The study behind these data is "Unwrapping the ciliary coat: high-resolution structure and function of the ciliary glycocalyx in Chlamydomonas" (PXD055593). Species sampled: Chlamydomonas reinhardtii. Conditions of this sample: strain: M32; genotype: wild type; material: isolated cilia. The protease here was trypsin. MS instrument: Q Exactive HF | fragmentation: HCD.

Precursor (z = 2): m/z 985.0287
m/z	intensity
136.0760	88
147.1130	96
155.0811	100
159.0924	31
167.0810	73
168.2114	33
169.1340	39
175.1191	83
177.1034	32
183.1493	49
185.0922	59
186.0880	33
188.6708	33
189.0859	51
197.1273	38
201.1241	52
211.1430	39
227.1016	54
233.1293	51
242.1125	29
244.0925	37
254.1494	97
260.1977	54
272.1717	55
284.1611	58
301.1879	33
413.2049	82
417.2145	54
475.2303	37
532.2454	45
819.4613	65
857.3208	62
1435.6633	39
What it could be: {"PGVYDVHSPVVPSVEFIK": 0.80}
Peaks accounted for: 136.0760 = imm. Y; 147.1130 = y1; 155.0811 = b2; 254.1494 = b3; 260.1977 = y2; 284.1611 = int. SPV; 413.2049 = int. PSVE; 417.2145 = b4; 532.2454 = b5; 819.4613 = y7